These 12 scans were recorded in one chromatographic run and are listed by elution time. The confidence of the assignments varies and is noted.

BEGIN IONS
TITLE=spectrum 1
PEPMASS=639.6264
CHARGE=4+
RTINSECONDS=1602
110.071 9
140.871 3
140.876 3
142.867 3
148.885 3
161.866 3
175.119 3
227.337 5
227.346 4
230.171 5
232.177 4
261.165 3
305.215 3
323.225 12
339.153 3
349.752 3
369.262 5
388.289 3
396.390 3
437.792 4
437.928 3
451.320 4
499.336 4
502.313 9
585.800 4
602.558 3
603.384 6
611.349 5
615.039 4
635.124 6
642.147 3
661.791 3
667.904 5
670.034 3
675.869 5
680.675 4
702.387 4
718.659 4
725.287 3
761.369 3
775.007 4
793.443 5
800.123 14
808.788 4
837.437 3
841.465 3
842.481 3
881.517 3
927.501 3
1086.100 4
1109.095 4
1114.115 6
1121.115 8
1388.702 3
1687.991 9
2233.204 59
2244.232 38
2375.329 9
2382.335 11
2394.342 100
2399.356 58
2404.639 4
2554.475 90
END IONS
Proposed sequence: [+304.2071]-K[+304.2071]HEW[+31.9898]EAHNK[+304.2071]K[+304.2071]
Posterior probability: 40%
Other possibilities: anything else, 60%
Fragment assignments: 110.071: immonium H, 305.215: whole tag, 369.262: b1²⁺, 437.792: b2²⁺, 451.320: y1, 499.336: y3²⁺, 502.313: b3²⁺, 603.384: y5²⁺, 611.349: b4²⁺, 635.124: parent-H2O⁴⁺, 667.904: y6²⁺, 675.869: b5²⁺, 841.465: y8²⁺

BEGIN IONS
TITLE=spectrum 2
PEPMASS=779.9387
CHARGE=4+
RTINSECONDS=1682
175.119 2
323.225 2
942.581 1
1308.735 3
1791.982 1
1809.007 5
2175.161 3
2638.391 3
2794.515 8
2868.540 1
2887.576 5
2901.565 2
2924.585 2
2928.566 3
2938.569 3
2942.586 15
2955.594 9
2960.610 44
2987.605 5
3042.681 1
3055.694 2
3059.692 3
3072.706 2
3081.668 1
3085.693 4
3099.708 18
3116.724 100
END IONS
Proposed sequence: [+304.2071]-RAPGQK[+304.2071]PGPDLTSAPGR[+14.0157]GSHGPPTR
Posterior probability: 15%
Other possibilities: [+304.2071]-R[+14.0157]APGQK[+304.2071]PGPDLTSAPGRGSHGPPTR, 15%; anything else, 70%
Fragment assignments, taking the likeliest candidate: 175.119: y1, 2638.391: y24-H2O, 2924.585: b24-H2O, 2942.586: b24, 3116.724: parent

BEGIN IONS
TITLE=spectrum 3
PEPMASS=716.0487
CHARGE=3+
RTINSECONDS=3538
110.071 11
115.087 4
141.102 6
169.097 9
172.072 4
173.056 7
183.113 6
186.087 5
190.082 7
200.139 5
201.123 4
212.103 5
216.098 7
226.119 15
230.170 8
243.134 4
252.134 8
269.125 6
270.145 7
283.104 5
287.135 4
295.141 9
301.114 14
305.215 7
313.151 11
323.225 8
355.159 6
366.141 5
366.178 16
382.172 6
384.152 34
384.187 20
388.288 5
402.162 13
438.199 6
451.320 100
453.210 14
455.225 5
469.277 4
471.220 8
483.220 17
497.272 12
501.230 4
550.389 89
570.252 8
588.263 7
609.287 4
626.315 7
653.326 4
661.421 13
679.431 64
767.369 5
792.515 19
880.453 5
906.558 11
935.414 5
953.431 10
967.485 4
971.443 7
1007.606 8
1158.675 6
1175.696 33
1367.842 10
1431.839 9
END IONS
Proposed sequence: DGQTVSPQSAPATNLEVK[+304.2071]
Posterior probability: 99%
Fragment assignments: 141.102: AP-CO internal, 169.097: AP internal, 173.056: b2, 183.113: TV-H2O internal, 186.087: GQ internal, 201.123: TV internal, 216.098: QS internal, 226.119: PQ internal, 243.134: LE internal, 252.134: PAT-H2O internal, 269.125: GQT-H2O internal, 270.145: PAT internal, 283.104: b3-H2O, 287.135: GQT internal, 295.141: SPQ-H2O internal, 301.114: b3, 305.215: whole tag, 313.151: SPQ internal, 384.152: b4-H2O, 384.187: PQSA internal, 402.162: b4, 451.320: y1, 483.220: b5-H2O, 497.272: PATNL internal, 501.230: b5, 550.389: y2, 570.252: b6-H2O, 588.263: b6, 626.315: PATNLE internal, 661.421: y3-H2O, 679.431: y3, 792.515: y4, 906.558: y5, 953.431: b10-H2O, 971.443: b10, 1007.606: y6, 1158.675: y8-NH3, 1175.696: y8

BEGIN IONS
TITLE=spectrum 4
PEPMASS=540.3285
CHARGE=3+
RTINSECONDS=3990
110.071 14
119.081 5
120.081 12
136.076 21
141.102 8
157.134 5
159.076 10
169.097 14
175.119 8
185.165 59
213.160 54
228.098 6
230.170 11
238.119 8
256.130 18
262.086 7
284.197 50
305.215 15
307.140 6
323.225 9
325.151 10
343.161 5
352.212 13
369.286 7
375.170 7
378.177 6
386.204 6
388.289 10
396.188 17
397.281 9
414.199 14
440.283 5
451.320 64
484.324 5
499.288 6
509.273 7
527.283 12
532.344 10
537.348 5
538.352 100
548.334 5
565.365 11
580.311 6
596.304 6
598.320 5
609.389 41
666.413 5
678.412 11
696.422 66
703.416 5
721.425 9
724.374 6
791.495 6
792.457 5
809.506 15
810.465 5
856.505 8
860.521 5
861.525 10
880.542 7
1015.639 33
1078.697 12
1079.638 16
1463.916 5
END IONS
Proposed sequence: IVALPASSALSASK[+304.2071]
Posterior probability: 99%
Fragment assignments: 141.102: PA-CO internal, 159.076: AS internal, 169.097: PA internal, 185.165: a2, 213.160: b2, 238.119: PAS-H2O internal, 256.130: PAS internal, 284.197: b3, 305.215: whole tag, 343.161: PASS internal, 369.286: a4, 397.281: b4, 414.199: PASSA internal, 451.320: y1, 527.283: PASSAL internal, 538.352: y2, 565.365: b6, 609.389: y3, 678.412: y4-H2O, 696.422: y4, 721.425: b8-H2O, 791.495: y5-H2O, 792.457: b9-H2O, 809.506: y5, 810.465: b9, 880.542: y6

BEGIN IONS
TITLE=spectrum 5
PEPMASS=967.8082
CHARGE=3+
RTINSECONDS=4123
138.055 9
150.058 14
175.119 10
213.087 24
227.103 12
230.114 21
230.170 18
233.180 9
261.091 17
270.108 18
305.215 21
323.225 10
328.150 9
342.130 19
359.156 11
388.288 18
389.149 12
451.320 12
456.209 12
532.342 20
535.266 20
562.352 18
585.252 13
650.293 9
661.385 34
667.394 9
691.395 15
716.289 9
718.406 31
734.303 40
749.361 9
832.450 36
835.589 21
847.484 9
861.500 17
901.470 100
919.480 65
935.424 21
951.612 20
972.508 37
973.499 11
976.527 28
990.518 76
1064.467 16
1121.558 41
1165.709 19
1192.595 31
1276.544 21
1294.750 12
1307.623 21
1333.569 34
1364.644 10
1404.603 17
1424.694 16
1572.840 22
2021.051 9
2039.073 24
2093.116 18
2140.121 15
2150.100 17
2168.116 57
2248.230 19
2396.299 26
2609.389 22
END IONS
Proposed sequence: [+304.2071]-LNEGNSAMAN[+0.9840]GIEK[+304.2071]EPETQEM
Posterior probability: 99%
Fragment assignments: 150.058: y1, 227.103: EP internal, 230.114: TQ internal, 261.091: y2-H2O, 305.215: whole tag, 328.150: PET internal, 359.156: ETQ internal, 389.149: y3-H2O, 456.209: PETQ internal, 532.342: b2, 562.352: EK[+304.2071] internal, 585.252: PETQE internal, 661.385: b3, 691.395: EK[+304.2071]E internal, 716.289: y6-H2O, 718.406: b4, 734.303: y6, 832.450: b5, 901.470: b6-H2O, 919.480: b6, 972.508: b7-H2O, 973.499: b7-NH3, 990.518: b7, 1121.558: b8, 1192.595: b9, 1307.623: b10, 1364.644: b11, 1424.694: y9, 2021.051: b14-H2O, 2039.073: b14, 2140.121: a15, 2150.100: b15-H2O, 2168.116: b15

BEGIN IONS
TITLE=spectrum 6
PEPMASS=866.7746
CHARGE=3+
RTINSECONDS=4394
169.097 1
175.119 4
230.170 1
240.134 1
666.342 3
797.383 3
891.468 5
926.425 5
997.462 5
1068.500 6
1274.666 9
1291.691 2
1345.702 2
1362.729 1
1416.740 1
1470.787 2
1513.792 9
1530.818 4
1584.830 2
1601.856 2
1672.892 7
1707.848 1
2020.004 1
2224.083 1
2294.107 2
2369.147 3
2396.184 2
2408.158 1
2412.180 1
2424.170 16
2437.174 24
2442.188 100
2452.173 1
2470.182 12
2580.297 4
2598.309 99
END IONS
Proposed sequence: [+304.2071]-Q[-17.0265]YSMEAAPAAPFRPSQGFLSR
Posterior probability: 70%
Other possibilities: anything else, 30%
Fragment assignments: 175.119: y1, 240.134: AAP internal, 666.342: b3, 797.383: b4, 891.468: y8, 926.425: b5, 997.462: b6, 1068.500: b7, 1274.666: y11-NH3, 1291.691: y11, 1345.702: y12-NH3, 1362.729: y12, 1416.740: y13-NH3, 1513.792: y14-NH3, 1530.818: y14, 1584.830: y15-NH3, 1601.856: y15, 1672.892: y16, 1707.848: b13, 2020.004: b16, 2224.083: b18, 2598.309: parent

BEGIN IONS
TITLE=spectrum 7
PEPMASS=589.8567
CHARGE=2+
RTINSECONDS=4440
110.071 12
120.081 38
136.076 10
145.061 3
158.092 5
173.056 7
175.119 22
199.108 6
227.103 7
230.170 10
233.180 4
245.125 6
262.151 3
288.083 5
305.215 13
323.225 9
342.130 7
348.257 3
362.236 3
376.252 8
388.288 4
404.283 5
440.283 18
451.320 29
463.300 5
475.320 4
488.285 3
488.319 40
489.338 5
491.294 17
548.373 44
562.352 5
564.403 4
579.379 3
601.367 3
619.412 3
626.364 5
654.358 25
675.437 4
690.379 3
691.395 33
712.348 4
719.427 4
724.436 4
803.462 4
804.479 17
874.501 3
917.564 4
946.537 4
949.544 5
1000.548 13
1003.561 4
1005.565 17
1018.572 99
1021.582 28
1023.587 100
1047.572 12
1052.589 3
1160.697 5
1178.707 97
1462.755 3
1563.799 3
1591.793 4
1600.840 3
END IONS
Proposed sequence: [+304.2071]-ALSDLLSR
Posterior probability: 99%
Fragment assignments: 158.092: y1-NH3, 175.119: y1, 245.125: y2-NH3, 262.151: y2, 305.215: whole tag, 348.257: a1, 376.252: b1, 488.319: y4, 489.338: b2, 548.373: a3, 690.379: y6, 691.395: b4, 803.462: y7, 804.479: b5, 917.564: b6, 1178.707: parent

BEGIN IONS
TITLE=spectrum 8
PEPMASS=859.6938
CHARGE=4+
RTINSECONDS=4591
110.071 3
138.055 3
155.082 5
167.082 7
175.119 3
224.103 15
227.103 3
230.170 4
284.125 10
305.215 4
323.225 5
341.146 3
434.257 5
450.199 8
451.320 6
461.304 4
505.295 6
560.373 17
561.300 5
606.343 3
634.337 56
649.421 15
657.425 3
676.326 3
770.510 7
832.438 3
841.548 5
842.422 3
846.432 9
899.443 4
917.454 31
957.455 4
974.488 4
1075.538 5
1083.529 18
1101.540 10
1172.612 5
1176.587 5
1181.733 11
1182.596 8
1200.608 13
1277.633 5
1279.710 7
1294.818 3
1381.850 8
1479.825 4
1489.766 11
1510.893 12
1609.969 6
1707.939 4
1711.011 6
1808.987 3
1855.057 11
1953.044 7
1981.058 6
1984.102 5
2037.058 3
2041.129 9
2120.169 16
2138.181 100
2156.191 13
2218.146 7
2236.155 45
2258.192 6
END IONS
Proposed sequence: [+304.2071]-EAEPEGPSVPGEGSTVESLPRPLS[+79.9663]PTK[+304.2071]
Posterior probability: 95%
Fragment assignments: 155.082: GP internal, 227.103: EP internal, 284.125: PEG internal, 305.215: whole tag, 341.146: PGEG internal, 434.257: b1, 451.320: y1, 505.295: b2, 606.343: a3, 634.337: b3, 649.421: y3, 842.422: b5-H2O, 899.443: b6-H2O, 917.454: b6, 1083.529: b8-H2O, 1101.540: b8, 1172.612: a9, 1181.733: y8-H3PO4, 1182.596: b9-H2O, 1200.608: b9, 1279.710: y8, 1294.818: y9-H3PO4, 1381.850: y10-H3PO4, 1479.825: y10, 1510.893: y11-H3PO4, 1609.969: y12-H3PO4, 1707.939: y12, 1711.011: y13-H3PO4, 1808.987: y13, 1855.057: y15-H3PO4, 1953.044: y15, 1984.102: y16-H3PO4, 2041.129: y17-H3PO4, 2138.181: y18-H3PO4, 2218.146: y18-H2O, 2236.155: y18

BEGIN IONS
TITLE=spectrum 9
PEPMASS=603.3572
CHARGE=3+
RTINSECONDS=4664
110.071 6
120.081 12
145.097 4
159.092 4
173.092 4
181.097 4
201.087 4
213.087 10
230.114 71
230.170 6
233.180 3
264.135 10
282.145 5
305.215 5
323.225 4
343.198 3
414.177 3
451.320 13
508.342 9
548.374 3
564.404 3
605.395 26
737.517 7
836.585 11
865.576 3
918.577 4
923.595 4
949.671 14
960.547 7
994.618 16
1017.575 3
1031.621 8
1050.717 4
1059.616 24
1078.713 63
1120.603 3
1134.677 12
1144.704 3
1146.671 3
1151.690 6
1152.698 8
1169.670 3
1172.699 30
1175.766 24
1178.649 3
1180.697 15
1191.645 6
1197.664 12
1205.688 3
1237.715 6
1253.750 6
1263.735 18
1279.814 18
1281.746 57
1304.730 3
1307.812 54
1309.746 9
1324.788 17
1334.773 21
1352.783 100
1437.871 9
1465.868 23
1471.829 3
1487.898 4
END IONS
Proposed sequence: [+304.2071]-K[+304.2071]QEWTAIIPN
Posterior probability: 99%
Fragment assignments: 145.097: TA-CO internal, 159.092: immonium W, 173.092: TA internal, 213.087: y2-NH3, 230.114: y2, 305.215: whole tag, 343.198: y3, 737.517: b1, 865.576: b2, 994.618: b3, 1152.698: a4, 1180.697: b4, 1253.750: a5, 1263.735: b5-H2O, 1281.746: b5, 1324.788: a6, 1334.773: b6-H2O, 1352.783: b6, 1437.871: a7, 1465.868: b7

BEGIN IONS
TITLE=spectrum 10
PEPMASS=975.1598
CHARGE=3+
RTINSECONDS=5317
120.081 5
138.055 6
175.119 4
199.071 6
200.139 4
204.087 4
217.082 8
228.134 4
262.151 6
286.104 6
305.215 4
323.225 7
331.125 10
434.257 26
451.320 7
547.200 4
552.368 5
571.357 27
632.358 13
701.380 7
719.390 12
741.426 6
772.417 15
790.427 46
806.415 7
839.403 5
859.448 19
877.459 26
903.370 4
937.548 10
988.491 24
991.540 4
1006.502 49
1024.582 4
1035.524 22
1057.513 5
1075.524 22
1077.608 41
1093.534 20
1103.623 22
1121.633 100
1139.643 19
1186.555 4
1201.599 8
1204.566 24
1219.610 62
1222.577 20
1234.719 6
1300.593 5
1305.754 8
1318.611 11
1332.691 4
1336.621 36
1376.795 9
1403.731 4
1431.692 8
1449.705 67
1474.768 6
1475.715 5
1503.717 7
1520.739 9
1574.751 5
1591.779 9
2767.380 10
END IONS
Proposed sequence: [+304.2071]-EPTSASESENIAAIPSPVTS[+79.9663]PVLSR
Posterior probability: 85%
Other possibilities: [+304.2071]-EPTSASESENIAAIPSPVT[+79.9663]SPVLSR, 15%
Fragment assignments, taking the likeliest candidate: 175.119: y1, 199.071: SE-H2O internal, 200.139: NI-CO internal, 217.082: SE internal, 228.134: NI internal, 262.151: y2, 305.215: whole tag, 331.125: SEN internal, 434.257: b1, 571.357: y5, 632.358: b3, 701.380: b4-H2O, 719.390: b4, 741.426: y7-H3PO4, 772.417: b5-H2O, 790.427: b5, 839.403: y7, 859.448: b6-H2O, 877.459: b6, 937.548: y9-H3PO4, 988.491: b7-H2O, 1006.502: b7, 1024.582: y10-H3PO4, 1035.524: y9, 1075.524: b8-H2O, 1093.534: b8, 1121.633: y11-H3PO4, 1201.599: y11-H2O, 1204.566: b9-H2O, 1219.610: y11, 1222.577: b9, 1234.719: y12-H3PO4, 1305.754: y13-H3PO4, 1318.611: b10-H2O, 1332.691: y12, 1336.621: b10, 1376.795: y14-H3PO4, 1403.731: y13, 1431.692: b11-H2O, 1449.705: b11, 1474.768: y14, 1503.717: b12-NH3, 1520.739: b12, 1574.751: b13-NH3, 1591.779: b13

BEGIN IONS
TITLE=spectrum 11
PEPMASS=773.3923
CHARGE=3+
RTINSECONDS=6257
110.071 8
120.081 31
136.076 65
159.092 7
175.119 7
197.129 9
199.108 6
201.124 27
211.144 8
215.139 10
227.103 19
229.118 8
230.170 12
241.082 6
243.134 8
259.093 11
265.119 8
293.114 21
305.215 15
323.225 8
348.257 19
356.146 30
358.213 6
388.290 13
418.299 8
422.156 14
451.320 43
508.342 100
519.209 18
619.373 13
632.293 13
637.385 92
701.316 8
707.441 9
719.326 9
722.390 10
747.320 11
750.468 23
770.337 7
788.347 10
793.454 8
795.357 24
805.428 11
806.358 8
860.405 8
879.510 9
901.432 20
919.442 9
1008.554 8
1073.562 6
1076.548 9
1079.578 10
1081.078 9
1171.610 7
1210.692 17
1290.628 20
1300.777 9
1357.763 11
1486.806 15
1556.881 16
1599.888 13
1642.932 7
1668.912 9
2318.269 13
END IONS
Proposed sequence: DLPEEYLSSIYEEIEGK[+304.2071]
Posterior probability: 99%
Fragment assignments: 136.076: immonium Y, 199.108: PE-CO internal, 201.124: a2, 211.144: LP internal, 215.139: EI-CO internal, 227.103: PE internal, 229.118: b2, 241.082: EE-H2O internal, 243.134: EI internal, 259.093: EE internal, 265.119: EY-CO internal, 293.114: EY internal, 305.215: whole tag, 356.146: PEE internal, 422.156: EEY internal, 451.320: y1, 508.342: y2, 519.209: PEEY internal, 619.373: y3-H2O, 632.293: PEEYL internal, 637.385: y3, 719.326: a6, 747.320: b6, 750.468: y4, 860.405: b7, 879.510: y5, 1008.554: y6, 1171.610: y7

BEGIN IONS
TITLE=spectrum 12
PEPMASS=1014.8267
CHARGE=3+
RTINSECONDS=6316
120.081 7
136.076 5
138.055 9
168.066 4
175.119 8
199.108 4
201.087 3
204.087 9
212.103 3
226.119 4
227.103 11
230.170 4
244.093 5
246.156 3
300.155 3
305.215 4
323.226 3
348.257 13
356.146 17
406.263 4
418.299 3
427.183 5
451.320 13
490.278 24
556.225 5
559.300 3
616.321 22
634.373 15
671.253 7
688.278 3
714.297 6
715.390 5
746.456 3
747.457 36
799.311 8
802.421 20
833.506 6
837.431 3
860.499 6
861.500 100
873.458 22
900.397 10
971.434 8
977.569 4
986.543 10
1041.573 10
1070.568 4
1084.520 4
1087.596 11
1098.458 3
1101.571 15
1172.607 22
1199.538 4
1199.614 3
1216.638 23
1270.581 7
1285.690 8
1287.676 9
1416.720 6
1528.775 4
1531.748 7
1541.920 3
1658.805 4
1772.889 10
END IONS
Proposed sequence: [+304.2071]-TDLLNPEEAEDQLADIASVGS[+79.9663]PFAR
Posterior probability: 99%
Fragment assignments: 120.081: immonium F, 175.119: y1, 199.108: PE-CO internal, 201.087: EA internal, 212.103: NP internal, 227.103: PE internal, 244.093: DQ internal, 246.156: y2, 300.155: LAD internal, 305.215: whole tag, 356.146: PEE internal, 406.263: b1, 427.183: PEEA internal, 490.278: y4, 556.225: PEEAE internal, 559.300: y5-H3PO4, 616.321: y6-H3PO4, 634.373: b3, 671.253: PEEAED internal, 714.297: y6, 715.390: y7-H3PO4, 747.457: b4, 802.421: y8-H3PO4, 833.506: a5, 861.500: b5, 873.458: y9-H3PO4, 900.397: y8, 971.434: y9, 986.543: y10-H3PO4, 1070.568: b7-NH3, 1084.520: y10, 1087.596: b7, 1101.571: y11-H3PO4, 1172.607: y12-H3PO4, 1199.538: y11, 1199.614: b8-NH3, 1216.638: b8, 1270.581: y12, 1285.690: y13-H3PO4, 1287.676: b9, 1416.720: b10, 1528.775: y15-H3PO4, 1531.748: b11, 1772.889: b13

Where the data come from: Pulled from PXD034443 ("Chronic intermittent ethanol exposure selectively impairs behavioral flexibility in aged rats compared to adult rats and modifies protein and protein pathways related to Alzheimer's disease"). The sample derives from Rattus norvegicus. Sample conditions: material: hippocampus; time: young adult (8 weeks old at start); tmt mix: ethanol gavage and water gavage rats; fraction: 11. Protease: trypsin. Note that the instrument was Q Exactive HF.